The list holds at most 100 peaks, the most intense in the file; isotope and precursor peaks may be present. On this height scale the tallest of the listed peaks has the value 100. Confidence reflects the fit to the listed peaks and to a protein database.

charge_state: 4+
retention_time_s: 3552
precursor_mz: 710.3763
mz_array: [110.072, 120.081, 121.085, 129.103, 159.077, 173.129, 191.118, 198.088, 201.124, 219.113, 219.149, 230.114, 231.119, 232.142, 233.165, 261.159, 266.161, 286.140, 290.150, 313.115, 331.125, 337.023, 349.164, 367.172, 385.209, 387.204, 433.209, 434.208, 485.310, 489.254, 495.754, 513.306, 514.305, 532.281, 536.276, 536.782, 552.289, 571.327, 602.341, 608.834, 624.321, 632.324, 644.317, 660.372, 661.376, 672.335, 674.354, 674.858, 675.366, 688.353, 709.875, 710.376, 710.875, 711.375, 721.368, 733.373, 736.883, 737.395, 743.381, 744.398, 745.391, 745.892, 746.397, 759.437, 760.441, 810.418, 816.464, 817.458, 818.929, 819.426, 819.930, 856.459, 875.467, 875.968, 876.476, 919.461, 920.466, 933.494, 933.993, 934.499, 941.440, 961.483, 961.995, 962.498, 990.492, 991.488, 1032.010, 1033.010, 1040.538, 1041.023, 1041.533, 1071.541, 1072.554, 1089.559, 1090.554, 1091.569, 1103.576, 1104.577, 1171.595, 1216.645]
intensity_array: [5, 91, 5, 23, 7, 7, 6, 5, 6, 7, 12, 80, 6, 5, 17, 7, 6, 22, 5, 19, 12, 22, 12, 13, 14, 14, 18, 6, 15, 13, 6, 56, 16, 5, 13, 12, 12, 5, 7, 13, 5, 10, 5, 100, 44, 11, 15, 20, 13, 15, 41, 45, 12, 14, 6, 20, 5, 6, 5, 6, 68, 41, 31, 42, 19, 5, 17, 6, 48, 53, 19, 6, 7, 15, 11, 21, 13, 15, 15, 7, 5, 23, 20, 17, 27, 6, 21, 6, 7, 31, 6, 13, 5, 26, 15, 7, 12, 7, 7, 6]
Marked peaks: 110.07 is immonium H, 120.08 is immonium F, 121.09 is immonium F isotope, 159.08 is int GT, 191.12 is int FA-CO, 219.11 is int FA, 230.11 is y2+, 231.12 is y2+ isotope, 233.17 is int LF-CO, 261.16 is int LF, 266.16 is int HK, 286.14 is int VDA, 290.15 is int FAA, 331.13 is int GTGD, 349.16 is y3-H2O+, 367.17 is y3+, 385.21 is int VDAV, 387.20 is int AAML, 433.21 is int DAVF, 434.21 is int DAVF isotope, 485.31 is a5+, 495.75 is y8++, 513.31 is b5+, 514.31 is b5+ isotope, 536.28 is b11-H2O++, 536.78 is b11-H2O++ isotope, 552.29 is y9++, 608.83 is y10++, 632.32 is y5+, 660.37 is b6+, 661.38 is b6+ isotope, 674.35 is y11++, 674.86 is y11++ isotope, 675.37 is y11++ 2nd isotope, 710.38 is p++++, 733.37 is y6+, 736.88 is y13-NH3++, 737.40 is b15-H2O++, 745.39 is y13++, 745.89 is y13++ isotope, 746.40 is y13++ 2nd isotope, 759.44 is b7+, 760.44 is b7+ isotope, 810.42 is y14-NH3++, 816.46 is b8+, 818.93 is y14++, 819.43 is y14++ isotope, 819.93 is y14++ 2nd isotope, 875.47 is y15++, 919.46 is y7+, 920.47 is y7+ isotope, 961.48 is y17++, 990.49 is y8+, 991.49 is y8+ isotope, 1032.01 is y19-NH3++, 1040.54 is y19++, 1071.54 is b11-H2O+, 1072.55 is b11-H2O+ isotope, 1089.56 is b11+, 1090.55 is b11+ isotope, 1103.58 is y9+, 1104.58 is y9+ isotope, 1216.65 is y10+
Top candidate: KVDAVFVGTGDLFAAMLLAWTHKHPN
Confidence: 99%
PTMs: none
Elemental formula: C132H200N34O34S
Calculated mass: 2837.4687 Da
From protein: Pyridoxal kinase (PDXK, O00764)
Protein positions: 225-250
Observed mass: 2837.476 Da

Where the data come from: This sample is of Homo sapiens origin. Fragment ions were generated by HCD.